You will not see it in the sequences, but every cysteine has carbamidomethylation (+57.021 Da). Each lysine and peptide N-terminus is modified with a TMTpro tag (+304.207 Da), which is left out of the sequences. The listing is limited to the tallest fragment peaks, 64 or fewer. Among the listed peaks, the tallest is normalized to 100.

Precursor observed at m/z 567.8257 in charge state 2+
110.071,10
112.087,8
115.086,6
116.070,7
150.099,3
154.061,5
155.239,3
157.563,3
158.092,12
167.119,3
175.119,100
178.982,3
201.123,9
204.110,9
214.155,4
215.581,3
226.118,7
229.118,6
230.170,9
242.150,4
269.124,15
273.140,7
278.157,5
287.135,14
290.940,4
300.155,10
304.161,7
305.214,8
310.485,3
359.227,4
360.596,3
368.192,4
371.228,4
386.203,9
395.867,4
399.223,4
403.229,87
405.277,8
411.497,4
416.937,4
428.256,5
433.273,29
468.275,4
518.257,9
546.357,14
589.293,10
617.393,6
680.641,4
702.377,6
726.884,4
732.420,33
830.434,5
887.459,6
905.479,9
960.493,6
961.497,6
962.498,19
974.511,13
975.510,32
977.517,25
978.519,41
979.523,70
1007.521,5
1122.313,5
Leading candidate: QIADVER
Estimated confidence: firm
Runners-up: none found
Modifications: only the fixed ones
Elemental formula: C42[13C]7H84N12[15N]2O16
Theoretical neutral mass: 1133.6365 Da
Error: +0.3 ppm
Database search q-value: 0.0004
Protein: Protein diaphanous homolog 1 (Diaph1, O08808)
Species: Mus musculus
Neutral mass: 1133.637 Da
Stretches of unproven order: none
Fragment annotation:
R-NH3 immonium	112.087
y1-NH3	158.092
y1	175.119
int. VE-CO	201.123
int. VE	229.118
y2-NH3	287.135
int. IAD	300.155
y2	304.161
whole tag	305.214
y3-NH3	386.203
int. IADV	399.223
y3	403.229
a1	405.277
b1	433.273
y4	518.257
b2	546.357
y5	589.293
b3	617.393
y6	702.377
b4	732.420

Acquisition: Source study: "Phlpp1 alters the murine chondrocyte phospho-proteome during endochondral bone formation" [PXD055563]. Derived from Mus musculus. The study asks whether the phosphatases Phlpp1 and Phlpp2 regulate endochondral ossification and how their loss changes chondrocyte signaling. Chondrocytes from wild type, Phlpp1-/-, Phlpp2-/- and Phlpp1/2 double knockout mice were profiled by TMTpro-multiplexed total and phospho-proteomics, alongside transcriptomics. The sample: material: chondrocytes; extract: total protein (unenriched); fraction: 04. The sample was digested using trypsin. The mass spectrometer was Orbitrap Fusion Lumos.